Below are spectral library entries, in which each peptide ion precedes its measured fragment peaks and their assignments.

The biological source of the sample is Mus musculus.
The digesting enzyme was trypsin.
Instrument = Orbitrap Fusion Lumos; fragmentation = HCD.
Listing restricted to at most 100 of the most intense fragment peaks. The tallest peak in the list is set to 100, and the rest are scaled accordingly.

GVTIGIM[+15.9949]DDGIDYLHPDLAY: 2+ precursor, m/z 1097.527
(126.0550,12)
(129.1024,28) <a2>
(138.0548,42)
(151.8248,15)
(159.6419,16)
(168.0647,31)
(178.2245,77)
(186.0769,20)
(187.1439,29)
(204.0856,43)
(211.0893,18)
(240.1350,75) <b3-H2O>
(258.1453,84) <b3>
(274.0923,39)
(325.2222,19)
(353.2203,28) <b4-H2O>
(366.1404,26)
(392.5210,17)
(397.2132,20)
(410.2404,40) <b5-H2O>
(428.2498,30) <b5>
(463.5779,17)
(523.3252,28) <b6-H2O>
(578.2816,56) <y5>
(670.3642,22) <b7-H2O>
(688.5083,17)
(715.3401,54) <y6>
(786.3530,17)
(788.3831,18)
(859.3568,17)
(880.3984,17)
(912.4068,22) <y16^2+>
(926.4622,19)
(929.4234,19)
(968.9664,44) <y17^2+>
(991.4886,42) <y8>
(1019.4875,34) <y18^2+>
(1040.5114,20)
(1065.5255,19) <prec-CH4SO^2+>
(1076.4376,28)
(1088.5175,22) <b11>
(1106.5306,84) <y9>
(1139.5419,19)
(1246.5399,30)
(1276.6154,67) <y11>
(1391.6614,55) <y12>
(1506.6825,97) <y13>
(1575.7809,21)
(1642.7317,26)
(1653.6982,72) <y14>
(1654.7273,21)
(1759.8186,34) <y16-CH4SO>
(1766.8472,23)
(1823.8186,100) <y16>
Probability: 99%

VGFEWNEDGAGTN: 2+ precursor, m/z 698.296
(120.0812,51) <immonium F>
(129.1024,10) <a2>
(133.0612,100) <y1>
(133.0865,34)
(136.0764,28)
(147.1129,12)
(159.0771,10)
(159.0914,16) <immonium W>
(175.1191,11)
(177.1134,11)
(178.2341,15)
(183.1499,26)
(201.1237,18)
(205.0973,11)
(216.0982,9) <y2-H2O>
(217.0621,10)
(217.0829,13) <y2-NH3>
(227.1028,11)
(228.1351,9)
(229.1184,26)
(232.1401,15)
(234.1098,26) <y2>
(259.1428,9)
(261.1595,8)
(262.0864,26)
(273.1197,41) <y3-H2O>
(277.1179,17)
(291.1299,22) <y3>
(299.1396,42)
(304.1653,17) <b3>
(325.1891,20)
(327.1340,20)
(334.1414,10) <internal GFE>
(339.1668,13)
(344.1592,10) <y4-H2O>
(345.2270,14)
(376.1870,18)
(401.1776,12) <y5-H2O>
(405.2132,9) <a4>
(409.1543,25)
(424.2564,12)
(433.2096,22) <b4>
(444.2929,8)
(447.2255,20)
(516.2081,16) <y6-H2O>
(538.1989,12)
(567.7701,18)
(591.2965,8) <a5>
(604.2524,55)
(614.3575,34)
(619.2794,16) <b5>
(627.2351,8)
(629.3659,15)
(645.2486,17) <y7-H2O>
(673.2656,9)
(674.3329,27)
(675.3365,33)
(681.4185,14)
(689.3290,14)
(716.3013,10) <b6-NH3>
(720.8488,18)
(733.3329,8) <b6>
(758.4185,30)
(759.2936,19) <y8-H2O>
(770.3859,9)
(778.3774,24)
(827.4008,38)
(840.9167,8)
(841.4319,9)
(842.4693,10)
(844.4262,18)
(845.4424,18)
(849.4147,62)
(857.4859,38)
(883.9460,52)
(889.4444,11)
(908.4594,10)
(945.3772,30) <y9-H2O>
(948.4843,33)
(960.4009,10)
(971.4988,19)
(986.5282,54)
(1019.5191,12)
(1020.5074,9)
(1034.4285,15) <b9>
(1088.4337,13) <b10-NH3>
(1105.4756,9) <b10>
(1133.5972,31)
(1134.5743,31)
(1145.4546,8) <b11-NH3>
(1162.5194,10)
(1163.5568,18)
(1164.5908,9)
(1166.5835,18)
(1168.5623,8)
(1184.6211,32)
(1245.5144,9) <b12-H2O>
(1258.6072,8)
(1293.6627,10)
(1366.2557,8)
Probability: 99%

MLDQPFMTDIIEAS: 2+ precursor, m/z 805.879
(155.0820,4)
(159.0771,10) <y2-H2O>
(173.0925,5) <internal EA-CO>
(177.0878,32) <y2>
(178.2290,4)
(183.0769,7) <internal EA-H2O>
(199.1825,3) <internal II-CO>
(201.0881,9) <internal EA>
(201.1226,3) <internal LD-CO>
(215.1401,7) <internal IE-CO>
(217.0837,6) <internal TD>
(217.1376,28) <a2>
(227.1772,4) <internal II>
(229.1201,4) <internal LD>
(243.1349,37) <internal IE>
(244.0939,7) <internal DQ>
(245.1323,24) <b2>
(270.1096,20)
(288.1202,19) <y3-H2O>
(306.1310,14) <y3>
(314.1727,9) <internal IEA>
(330.1681,8) <internal TDI>
(342.2022,3) <internal DII>
(348.1234,4) <internal MTD>
(356.2191,4) <internal IIE>
(357.1780,7) <internal LDQ>
(360.1603,16) <b3>
(376.1703,6) <internal PFM>
(377.1864,16)
(385.1721,4)
(401.2058,3) <y4-H2O>
(411.2047,3)
(419.2148,5) <y4>
(432.1945,5)
(443.2514,4) <internal TDII>
(459.2089,5)
(460.2238,5) <a4>
(461.2081,5) <internal MTDI>
(471.2548,3)
(477.2231,5)
(488.2193,35) <b4>
(531.2268,6)
(540.2332,11)
(556.2266,3)
(572.2985,7)
(574.2321,4)
(574.3003,3)
(582.7801,5)
(585.2747,4) <b5>
(588.2637,3)
(592.2454,32) <internal PFMTD>
(596.7751,11)
(619.2581,4)
(643.3331,4)
(653.3152,3)
(677.3340,6)
(687.3172,6)
(689.3149,3)
(703.3389,4)
(705.3309,20) <internal PFMTDI>
(720.3046,4)
(730.3607,3) <y7-H2O>
(732.3427,17) <b6>
(787.3850,3)
(790.4091,3)
(800.4214,3)
(816.3679,5)
(818.4189,13)
(833.3879,3)
(834.3743,3)
(835.3500,4)
(836.3596,5)
(837.3733,3)
(845.3760,3) <b7-H2O>
(863.3828,24) <b7>
(929.4474,4)
(930.4273,6)
(946.4307,4)
(947.4529,19)
(948.4385,15)
(964.4312,9) <b8>
(1018.4877,5)
(1019.5045,4)
(1043.4781,3)
(1046.4827,3)
(1061.4734,16)
(1064.4822,3)
(1079.4580,100) <b9>
(1105.5272,9) <y10-H2O>
(1123.5361,5) <y10>
(1124.5532,3)
(1157.5240,3)
(1164.5510,7) <a10>
(1174.5352,19) <b10-H2O>
(1192.5427,87) <b10>
(1287.6223,4) <b11-H2O>
(1288.6155,4) <b11-H2O 13C>
(1305.6266,12) <b11>
(1307.6034,3)
(1434.6660,4) <b12>
Probability: 99%